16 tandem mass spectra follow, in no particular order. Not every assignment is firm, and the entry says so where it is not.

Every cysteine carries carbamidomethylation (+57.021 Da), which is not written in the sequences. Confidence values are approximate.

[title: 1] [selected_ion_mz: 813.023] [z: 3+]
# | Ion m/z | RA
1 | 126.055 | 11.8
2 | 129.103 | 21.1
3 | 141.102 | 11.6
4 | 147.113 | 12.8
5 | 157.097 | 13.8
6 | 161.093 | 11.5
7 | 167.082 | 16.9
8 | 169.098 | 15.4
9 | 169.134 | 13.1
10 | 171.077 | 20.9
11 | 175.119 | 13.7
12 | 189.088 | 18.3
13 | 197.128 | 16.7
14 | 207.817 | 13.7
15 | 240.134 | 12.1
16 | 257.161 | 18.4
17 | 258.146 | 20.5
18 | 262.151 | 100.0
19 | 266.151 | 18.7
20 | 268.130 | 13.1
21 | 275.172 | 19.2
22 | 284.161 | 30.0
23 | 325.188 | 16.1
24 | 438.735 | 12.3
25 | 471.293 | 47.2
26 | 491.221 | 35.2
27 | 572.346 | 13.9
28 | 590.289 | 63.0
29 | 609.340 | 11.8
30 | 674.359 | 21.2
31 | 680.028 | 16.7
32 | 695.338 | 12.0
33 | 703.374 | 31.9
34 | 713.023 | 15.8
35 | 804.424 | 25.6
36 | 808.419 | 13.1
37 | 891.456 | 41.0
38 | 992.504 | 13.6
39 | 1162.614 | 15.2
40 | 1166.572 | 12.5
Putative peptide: EATQS[+79.9663]PVLT[+79.9663]PSSSTSTLVNDSR - tentative, 50% or EATQS[+79.9663]PVLTPS[+79.9663]SSTSTLVNDSR - speculative, 25% or EAT[+79.9663]QSPVLT[+79.9663]PSSSTSTLVNDSR - speculative, 5%
Same sequence; the site is what is uncertain.
Annotated peaks under the best match:
262.15 → y(2)+
590.29 → y(5)+
891.46 → y(8)+
491.22 → y(4)+
703.37 → y(6)+
804.42 → y(7)+
171.08 → int ST-H2O
189.09 → int ST
197.13 → int PV
175.12 → y(1)+
992.50 → y(9)+
169.13 → int PV-CO
808.42 → b(8)-H3PO4+
1166.57 → y(11)+
695.34 → b(7)-H3PO4+
161.09 → int ST-CO

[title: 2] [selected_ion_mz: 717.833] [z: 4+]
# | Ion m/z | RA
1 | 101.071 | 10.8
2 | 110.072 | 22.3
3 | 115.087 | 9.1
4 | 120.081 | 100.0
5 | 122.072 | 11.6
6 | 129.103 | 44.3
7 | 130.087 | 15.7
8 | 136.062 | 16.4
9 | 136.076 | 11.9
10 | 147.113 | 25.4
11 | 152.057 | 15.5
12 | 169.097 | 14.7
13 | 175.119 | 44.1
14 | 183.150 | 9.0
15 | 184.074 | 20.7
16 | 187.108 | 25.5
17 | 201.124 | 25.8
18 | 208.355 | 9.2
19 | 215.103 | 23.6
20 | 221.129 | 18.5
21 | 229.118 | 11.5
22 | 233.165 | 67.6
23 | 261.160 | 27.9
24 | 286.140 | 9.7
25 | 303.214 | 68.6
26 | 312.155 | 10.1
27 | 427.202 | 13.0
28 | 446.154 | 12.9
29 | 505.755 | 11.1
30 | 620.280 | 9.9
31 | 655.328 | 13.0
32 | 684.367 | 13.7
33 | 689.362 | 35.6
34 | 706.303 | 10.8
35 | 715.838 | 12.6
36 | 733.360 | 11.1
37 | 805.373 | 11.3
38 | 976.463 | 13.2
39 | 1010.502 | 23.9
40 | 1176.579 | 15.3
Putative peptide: unidentified

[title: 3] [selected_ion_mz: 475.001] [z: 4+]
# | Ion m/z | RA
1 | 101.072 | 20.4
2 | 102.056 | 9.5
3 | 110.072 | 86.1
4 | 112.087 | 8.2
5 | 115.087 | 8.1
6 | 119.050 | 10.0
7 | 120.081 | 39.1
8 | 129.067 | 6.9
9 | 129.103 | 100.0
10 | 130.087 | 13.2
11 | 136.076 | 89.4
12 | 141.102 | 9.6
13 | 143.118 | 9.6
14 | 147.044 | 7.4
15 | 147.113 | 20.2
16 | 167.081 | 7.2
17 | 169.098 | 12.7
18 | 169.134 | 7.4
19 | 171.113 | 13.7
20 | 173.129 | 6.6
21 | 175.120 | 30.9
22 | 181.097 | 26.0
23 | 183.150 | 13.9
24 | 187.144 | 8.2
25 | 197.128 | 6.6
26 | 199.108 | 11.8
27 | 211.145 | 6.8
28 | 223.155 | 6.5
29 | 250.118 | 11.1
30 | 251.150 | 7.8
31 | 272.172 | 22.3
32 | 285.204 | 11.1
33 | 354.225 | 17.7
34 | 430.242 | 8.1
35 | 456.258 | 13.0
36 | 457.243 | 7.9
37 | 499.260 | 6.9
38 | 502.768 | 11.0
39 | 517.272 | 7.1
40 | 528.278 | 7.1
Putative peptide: no peptide assigned

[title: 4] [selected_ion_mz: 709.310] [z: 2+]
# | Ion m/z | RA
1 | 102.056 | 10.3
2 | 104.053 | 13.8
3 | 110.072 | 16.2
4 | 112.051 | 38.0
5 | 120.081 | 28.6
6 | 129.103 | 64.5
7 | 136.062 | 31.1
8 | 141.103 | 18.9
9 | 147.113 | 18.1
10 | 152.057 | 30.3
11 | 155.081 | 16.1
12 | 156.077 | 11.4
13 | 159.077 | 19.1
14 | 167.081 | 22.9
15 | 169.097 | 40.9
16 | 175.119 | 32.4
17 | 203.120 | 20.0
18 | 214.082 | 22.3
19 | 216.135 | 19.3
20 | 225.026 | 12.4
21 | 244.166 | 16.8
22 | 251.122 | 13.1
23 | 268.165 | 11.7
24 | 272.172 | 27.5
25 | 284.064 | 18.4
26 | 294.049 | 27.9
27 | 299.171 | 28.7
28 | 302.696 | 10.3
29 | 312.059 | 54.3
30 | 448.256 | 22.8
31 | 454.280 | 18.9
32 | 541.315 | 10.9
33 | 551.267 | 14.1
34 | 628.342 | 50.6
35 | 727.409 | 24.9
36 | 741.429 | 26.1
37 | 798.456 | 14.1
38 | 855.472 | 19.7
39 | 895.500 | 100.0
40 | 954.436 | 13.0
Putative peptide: SGS[+79.9663]LPAVSSPLS[+79.9663]R - speculative, 30% or SGS[+79.9663]LPAVSS[+79.9663]PLSR - speculative, 25% or S[+79.9663]GSLPAVSSPLS[+79.9663]R - speculative, 25% or S[+79.9663]GSLPAVSS[+79.9663]PLSR - speculative, 20%
Same sequence; the site is what is uncertain.
Annotated peaks under the best match:
895.50 → y(9)-H3PO4+
312.06 → b(3)+
628.34 → y(6)-H3PO4+
175.12 → y(1)+
294.05 → b(3)-H2O+
727.41 → y(7)-H3PO4+
448.26 → y(9)-H3PO4++
214.08 → b(3)-H3PO4+
454.28 → y(4)-H3PO4+
284.06 → a(3)+
798.46 → y(8)-H3PO4+
268.17 → int PAV
541.32 → y(5)-H3PO4+

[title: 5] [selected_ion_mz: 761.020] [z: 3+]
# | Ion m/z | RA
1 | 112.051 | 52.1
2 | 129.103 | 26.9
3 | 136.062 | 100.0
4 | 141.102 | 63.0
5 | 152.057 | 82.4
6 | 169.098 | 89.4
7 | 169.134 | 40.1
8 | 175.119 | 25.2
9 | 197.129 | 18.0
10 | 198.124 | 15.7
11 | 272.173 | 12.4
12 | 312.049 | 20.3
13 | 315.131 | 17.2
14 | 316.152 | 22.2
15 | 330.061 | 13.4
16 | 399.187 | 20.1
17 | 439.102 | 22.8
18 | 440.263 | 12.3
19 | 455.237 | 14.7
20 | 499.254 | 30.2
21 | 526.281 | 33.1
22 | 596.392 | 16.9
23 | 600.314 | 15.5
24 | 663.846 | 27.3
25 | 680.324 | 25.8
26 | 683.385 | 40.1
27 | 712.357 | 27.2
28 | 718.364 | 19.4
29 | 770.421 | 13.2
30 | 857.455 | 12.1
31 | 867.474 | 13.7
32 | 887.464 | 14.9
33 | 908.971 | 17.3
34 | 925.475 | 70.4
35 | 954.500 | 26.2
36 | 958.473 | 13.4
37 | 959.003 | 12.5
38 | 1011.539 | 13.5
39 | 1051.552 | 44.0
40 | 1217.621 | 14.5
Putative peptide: not identified

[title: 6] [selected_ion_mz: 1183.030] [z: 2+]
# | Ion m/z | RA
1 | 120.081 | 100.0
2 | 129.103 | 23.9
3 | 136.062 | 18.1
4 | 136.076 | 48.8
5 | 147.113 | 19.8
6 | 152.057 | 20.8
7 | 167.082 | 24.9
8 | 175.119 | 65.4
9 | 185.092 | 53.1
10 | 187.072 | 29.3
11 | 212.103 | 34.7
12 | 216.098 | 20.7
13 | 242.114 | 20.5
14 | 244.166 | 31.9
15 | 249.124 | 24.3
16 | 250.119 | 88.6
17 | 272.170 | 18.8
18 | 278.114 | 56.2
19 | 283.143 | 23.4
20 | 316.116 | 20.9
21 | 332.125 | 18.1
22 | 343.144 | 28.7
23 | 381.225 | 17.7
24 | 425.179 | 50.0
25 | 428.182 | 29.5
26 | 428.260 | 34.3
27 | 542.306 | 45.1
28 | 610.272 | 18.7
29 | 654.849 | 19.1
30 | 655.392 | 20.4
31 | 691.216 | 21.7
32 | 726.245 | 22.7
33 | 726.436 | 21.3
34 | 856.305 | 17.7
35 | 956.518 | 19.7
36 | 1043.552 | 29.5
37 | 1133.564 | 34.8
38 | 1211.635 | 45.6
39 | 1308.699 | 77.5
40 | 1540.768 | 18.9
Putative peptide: NYFTNSYS[+79.9663]PPASTEAINGPVR - good, 95% or NYFTNS[+79.9663]YSPPASTEAINGPVR - speculative, 5%
Same sequence; the site is what is uncertain.
Theoretical neutral mass: 2364.0424 Da
Order not fixed by the main ion series: N1-Y2, T4-S8, P10-A11, T13-E14, G18-V20
Annotated peaks under the best match:
120.08 → F immonium
250.12 → a(2)+
1308.70 → y(13)+
175.12 → y(1)+
278.11 → b(2)+
425.18 → b(3)+
136.08 → Y immonium
1211.64 → y(12)+
542.31 → y(5)+
428.26 → y(4)+
1043.55 → y(10)+
249.12 → int FT
726.44 → y(7)+
216.10 → int TN
655.39 → y(6)+
956.52 → y(9)+
654.85 → y(13)++
1540.77 → y(15)-H3PO4+

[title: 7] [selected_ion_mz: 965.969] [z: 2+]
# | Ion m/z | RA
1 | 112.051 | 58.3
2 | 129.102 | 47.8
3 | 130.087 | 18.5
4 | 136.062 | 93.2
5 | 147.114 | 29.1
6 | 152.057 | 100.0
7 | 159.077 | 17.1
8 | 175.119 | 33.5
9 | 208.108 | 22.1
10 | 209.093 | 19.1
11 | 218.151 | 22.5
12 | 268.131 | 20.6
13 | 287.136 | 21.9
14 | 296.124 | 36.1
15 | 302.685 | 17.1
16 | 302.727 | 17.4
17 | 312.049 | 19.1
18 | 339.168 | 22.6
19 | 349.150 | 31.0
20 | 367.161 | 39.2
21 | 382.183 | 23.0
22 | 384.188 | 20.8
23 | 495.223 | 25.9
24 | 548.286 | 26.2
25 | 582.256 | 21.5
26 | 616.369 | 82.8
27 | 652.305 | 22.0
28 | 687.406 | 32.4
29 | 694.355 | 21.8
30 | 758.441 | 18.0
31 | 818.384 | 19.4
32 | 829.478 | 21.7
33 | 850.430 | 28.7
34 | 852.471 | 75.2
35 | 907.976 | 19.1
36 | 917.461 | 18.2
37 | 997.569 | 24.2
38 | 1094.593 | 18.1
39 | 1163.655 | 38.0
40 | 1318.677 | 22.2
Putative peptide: no confident match

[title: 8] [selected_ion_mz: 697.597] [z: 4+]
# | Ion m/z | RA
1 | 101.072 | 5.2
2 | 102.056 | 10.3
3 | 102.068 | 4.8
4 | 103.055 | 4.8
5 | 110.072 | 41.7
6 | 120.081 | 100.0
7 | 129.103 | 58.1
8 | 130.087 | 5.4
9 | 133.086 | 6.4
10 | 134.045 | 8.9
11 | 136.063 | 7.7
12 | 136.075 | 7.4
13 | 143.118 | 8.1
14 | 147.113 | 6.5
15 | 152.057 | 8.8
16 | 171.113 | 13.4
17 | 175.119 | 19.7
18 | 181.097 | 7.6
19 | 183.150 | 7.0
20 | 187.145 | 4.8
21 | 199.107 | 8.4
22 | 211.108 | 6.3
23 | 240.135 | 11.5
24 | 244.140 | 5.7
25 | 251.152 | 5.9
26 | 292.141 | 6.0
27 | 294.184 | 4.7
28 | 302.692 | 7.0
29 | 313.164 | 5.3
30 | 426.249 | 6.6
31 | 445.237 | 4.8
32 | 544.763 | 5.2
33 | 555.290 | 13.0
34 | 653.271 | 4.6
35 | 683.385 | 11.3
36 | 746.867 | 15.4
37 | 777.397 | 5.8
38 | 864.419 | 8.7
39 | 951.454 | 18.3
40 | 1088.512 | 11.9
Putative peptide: unknown

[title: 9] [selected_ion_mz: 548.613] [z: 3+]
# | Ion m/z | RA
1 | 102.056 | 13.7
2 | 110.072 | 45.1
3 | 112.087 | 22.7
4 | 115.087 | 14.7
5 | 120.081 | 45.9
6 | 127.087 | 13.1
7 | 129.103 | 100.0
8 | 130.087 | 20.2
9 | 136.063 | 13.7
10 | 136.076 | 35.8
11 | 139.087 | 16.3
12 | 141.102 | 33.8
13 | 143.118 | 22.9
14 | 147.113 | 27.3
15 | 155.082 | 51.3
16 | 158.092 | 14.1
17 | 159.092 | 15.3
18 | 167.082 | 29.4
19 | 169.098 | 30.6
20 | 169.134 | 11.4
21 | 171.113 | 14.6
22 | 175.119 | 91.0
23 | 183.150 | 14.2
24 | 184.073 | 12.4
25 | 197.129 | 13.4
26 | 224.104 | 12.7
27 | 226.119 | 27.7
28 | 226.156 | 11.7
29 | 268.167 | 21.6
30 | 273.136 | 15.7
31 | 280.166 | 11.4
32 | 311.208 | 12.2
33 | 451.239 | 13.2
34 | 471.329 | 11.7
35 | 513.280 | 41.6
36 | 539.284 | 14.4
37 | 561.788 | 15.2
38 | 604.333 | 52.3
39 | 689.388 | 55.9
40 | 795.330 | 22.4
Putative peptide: no confident match

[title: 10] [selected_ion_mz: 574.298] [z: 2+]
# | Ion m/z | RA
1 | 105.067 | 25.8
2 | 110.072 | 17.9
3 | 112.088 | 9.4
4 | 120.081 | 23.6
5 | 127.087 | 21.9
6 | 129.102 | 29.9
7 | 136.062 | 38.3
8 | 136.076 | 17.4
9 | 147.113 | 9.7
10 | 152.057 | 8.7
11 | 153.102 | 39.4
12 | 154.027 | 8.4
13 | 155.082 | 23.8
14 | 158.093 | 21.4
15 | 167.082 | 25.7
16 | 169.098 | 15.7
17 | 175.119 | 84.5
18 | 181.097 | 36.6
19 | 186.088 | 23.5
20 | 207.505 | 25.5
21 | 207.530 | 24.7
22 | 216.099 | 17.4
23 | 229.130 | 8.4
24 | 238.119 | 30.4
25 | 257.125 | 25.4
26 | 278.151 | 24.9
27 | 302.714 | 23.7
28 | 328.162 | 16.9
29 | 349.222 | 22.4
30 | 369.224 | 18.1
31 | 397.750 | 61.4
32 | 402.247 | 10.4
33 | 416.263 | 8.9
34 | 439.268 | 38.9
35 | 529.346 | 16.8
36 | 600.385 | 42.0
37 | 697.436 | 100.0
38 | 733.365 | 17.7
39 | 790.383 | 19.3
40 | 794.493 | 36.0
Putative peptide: ATT[+79.9663]PPAIVAAR - fair, 80% or AT[+79.9663]TPPAIVAAR - speculative, 15%
Same sequence; the site is what is uncertain.
Annotated peaks under the best match:
697.44 → y(7)+
175.12 → y(1)+
397.75 → y(8)++
600.39 → y(6)+
439.27 → y(9)-H3PO4++
794.49 → y(8)+
155.08 → b(2)-H2O+
349.22 → y(7)++
158.09 → y(1)-NH3+
529.35 → y(5)+
169.10 → int PA
112.09 → R-NH3 immonium
416.26 → y(4)+
229.13 → y(2)-NH3+

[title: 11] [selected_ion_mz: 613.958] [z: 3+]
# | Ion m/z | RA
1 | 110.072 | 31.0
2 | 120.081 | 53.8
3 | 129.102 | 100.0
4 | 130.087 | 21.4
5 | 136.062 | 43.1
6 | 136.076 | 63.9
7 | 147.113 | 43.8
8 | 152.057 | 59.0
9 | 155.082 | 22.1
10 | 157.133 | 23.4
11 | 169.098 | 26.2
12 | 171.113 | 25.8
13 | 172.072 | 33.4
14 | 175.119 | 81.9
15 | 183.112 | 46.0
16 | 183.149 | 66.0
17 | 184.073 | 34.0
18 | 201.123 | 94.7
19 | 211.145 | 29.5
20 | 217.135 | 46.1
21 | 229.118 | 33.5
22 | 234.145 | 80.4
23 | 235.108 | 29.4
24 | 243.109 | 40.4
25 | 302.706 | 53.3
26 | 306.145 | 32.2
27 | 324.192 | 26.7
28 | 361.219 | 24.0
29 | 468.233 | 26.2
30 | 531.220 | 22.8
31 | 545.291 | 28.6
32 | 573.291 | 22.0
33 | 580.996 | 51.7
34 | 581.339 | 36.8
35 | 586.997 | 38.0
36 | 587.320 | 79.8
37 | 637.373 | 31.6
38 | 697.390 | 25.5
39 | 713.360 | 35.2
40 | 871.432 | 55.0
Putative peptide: not identified

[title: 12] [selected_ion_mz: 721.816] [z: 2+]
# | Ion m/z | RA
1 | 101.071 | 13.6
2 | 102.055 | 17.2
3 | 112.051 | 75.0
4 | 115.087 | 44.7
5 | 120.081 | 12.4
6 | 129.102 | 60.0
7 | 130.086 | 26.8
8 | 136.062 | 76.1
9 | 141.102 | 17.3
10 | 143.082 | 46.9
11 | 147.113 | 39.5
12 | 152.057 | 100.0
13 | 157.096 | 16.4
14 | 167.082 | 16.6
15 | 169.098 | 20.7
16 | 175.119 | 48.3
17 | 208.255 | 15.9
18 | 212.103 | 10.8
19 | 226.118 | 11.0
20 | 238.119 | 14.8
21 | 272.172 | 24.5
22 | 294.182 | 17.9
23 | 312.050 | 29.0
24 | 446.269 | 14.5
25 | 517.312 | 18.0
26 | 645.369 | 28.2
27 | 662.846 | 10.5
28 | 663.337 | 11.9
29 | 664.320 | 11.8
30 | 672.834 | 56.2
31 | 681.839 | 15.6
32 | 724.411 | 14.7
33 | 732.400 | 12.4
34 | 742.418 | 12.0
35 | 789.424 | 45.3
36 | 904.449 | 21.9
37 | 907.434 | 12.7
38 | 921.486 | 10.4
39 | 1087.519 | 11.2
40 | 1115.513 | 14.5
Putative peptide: GSIS[+79.9663]NDGSGAATGIR - good, 95%
Theoretical neutral mass: 1441.6199 Da
Order not fixed by the main ion series: G1-N5, G9-A10, T12-I14
Annotated peaks:
672.83 → p-H3PO4++
175.12 → y(1)+
789.42 → y(9)+
645.37 → y(7)+
904.45 → y(10)+
517.31 → y(5)+
446.27 → y(4)+
732.40 → y(8)+
1087.52 → y(12)-H3PO4+

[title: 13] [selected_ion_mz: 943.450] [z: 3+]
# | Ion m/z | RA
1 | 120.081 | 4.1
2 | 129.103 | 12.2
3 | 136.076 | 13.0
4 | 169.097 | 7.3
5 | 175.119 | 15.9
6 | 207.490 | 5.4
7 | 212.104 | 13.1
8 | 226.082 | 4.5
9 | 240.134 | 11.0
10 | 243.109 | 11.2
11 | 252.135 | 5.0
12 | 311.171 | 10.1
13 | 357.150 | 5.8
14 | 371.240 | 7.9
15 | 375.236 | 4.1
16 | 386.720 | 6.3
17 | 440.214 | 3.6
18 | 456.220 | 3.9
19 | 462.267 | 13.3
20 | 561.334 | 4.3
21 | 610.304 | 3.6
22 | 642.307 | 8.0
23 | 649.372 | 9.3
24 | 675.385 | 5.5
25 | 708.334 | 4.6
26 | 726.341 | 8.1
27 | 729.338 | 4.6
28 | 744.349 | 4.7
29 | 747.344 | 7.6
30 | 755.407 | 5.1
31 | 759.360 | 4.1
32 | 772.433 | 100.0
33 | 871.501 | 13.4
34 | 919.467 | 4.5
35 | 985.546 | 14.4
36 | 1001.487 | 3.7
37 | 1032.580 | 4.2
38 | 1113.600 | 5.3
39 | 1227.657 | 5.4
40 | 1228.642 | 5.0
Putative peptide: no reliable match

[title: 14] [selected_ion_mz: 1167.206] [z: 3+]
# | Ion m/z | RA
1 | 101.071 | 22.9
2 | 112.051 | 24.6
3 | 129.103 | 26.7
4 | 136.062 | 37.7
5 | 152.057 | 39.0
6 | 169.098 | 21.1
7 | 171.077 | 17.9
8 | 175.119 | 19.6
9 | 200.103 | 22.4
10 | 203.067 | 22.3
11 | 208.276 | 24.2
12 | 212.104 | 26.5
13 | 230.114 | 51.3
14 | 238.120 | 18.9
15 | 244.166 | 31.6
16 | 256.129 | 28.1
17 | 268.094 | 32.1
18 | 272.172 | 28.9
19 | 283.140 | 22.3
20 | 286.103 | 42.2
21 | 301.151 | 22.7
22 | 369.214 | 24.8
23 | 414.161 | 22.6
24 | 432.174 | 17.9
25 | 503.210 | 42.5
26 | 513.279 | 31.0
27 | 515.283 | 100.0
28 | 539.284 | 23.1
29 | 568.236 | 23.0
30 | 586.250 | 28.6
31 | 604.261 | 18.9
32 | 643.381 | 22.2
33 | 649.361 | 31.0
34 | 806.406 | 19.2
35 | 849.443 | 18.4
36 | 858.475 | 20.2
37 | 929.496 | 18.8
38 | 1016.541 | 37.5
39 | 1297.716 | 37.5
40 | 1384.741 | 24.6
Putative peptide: unidentified

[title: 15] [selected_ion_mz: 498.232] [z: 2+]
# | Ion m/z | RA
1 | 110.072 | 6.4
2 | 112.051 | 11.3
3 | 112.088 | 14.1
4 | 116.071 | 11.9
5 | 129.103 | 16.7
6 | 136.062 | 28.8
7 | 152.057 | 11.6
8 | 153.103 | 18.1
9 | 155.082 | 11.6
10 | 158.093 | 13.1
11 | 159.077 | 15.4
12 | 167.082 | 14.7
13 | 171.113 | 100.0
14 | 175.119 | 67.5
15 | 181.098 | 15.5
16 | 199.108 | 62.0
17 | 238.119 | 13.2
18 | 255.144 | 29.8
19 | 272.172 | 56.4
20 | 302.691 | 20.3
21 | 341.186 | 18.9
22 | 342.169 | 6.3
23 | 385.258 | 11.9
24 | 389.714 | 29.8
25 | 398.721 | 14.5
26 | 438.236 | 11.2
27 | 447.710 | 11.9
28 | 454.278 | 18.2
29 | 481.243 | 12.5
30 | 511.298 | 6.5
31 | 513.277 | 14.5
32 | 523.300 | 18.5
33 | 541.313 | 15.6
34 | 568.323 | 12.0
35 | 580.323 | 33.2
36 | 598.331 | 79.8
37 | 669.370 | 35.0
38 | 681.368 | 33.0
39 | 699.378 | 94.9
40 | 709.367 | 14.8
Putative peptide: TPTGSS[+79.9663]LPR - fair, 75% or TPTGS[+79.9663]SLPR - speculative, 25%
Same sequence; the site is what is uncertain.
Annotated peaks under the best match:
171.11 → a(2)+
699.38 → y(7)-H3PO4+
598.33 → y(6)-H3PO4+
175.12 → y(1)+
199.11 → b(2)+
272.17 → y(2)+
255.14 → y(2)-NH3+
454.28 → y(4)-H3PO4+
541.31 → y(5)-H3PO4+
181.10 → b(2)-H2O+
159.08 → int TG
398.72 → y(8)-H3PO4++
112.09 → R-NH3 immonium
158.09 → y(1)-NH3+
385.26 → y(3)+
447.71 → y(8)++

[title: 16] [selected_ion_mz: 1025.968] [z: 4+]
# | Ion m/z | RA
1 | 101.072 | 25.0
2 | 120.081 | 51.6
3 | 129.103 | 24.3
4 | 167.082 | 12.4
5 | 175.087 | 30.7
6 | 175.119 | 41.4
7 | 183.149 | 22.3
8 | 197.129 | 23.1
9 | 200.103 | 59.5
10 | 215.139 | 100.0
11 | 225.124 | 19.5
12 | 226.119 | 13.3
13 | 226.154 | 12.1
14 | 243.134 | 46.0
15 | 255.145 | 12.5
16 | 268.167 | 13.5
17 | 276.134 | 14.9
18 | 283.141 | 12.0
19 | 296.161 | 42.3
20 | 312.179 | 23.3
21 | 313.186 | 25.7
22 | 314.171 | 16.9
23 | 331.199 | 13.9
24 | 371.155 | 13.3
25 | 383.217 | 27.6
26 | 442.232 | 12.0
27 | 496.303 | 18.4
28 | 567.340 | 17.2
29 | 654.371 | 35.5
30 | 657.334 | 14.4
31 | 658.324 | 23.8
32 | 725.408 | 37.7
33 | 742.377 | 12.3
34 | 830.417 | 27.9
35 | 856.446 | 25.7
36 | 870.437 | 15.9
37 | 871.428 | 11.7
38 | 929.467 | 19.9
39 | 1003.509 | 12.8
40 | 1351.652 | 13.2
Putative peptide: not identified

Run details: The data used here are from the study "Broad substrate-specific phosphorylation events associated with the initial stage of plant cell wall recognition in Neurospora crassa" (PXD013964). The sample was taken from Neurospora crassa. What were the spectra measured on? Q Exactive.